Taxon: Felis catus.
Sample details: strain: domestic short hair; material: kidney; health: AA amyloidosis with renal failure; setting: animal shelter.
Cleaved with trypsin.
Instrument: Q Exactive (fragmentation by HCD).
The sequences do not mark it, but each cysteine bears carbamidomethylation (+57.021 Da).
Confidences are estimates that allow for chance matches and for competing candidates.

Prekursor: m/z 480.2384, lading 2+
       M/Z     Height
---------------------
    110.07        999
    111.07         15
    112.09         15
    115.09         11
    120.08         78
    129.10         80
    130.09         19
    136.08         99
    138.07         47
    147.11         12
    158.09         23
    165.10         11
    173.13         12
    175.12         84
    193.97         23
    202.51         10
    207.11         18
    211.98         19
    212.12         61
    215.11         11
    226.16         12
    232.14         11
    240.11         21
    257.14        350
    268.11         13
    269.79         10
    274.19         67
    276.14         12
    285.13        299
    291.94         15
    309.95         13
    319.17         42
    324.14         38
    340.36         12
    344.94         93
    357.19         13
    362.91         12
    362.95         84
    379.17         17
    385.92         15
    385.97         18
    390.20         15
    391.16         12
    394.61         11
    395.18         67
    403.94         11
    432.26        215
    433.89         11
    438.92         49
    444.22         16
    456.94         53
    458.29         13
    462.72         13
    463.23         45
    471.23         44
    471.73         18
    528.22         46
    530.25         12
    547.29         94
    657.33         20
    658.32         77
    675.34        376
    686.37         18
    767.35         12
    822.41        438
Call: HFQDLSGR - 99%
Monoisotopic mass: 958.4621 Da
Share of listed intensity explained: 75%
Bond coverage: 7 of 7
Protein: LDL receptor related protein associated protein 1 (LRPAP1, A0ABI7ZB08)
Location: 497-504
Protein's organism: Felis catus
Measured neutral mass: 958.462 Da
Residues the ladder does not order: none
Peak assignments:
175.12 → y1
232.14 → y2
319.17 → y3
432.26 → y4
547.29 → y5
675.34 → y6
822.41 → y7
285.13 → b2
528.22 → b4
158.09 → y1-17
215.11 → y2-17
530.25 → y5-17
657.33 → y6-18
658.32 → y6-17
395.18 → b3-18
767.35 → b7-18
257.14 → a2
471.23 → parent-18(2+)
471.73 → parent-17(2+)
276.14 → FQ internal
391.16 → FQD internal
110.07 → immonium H
112.09 → immonium R-17
120.08 → immonium F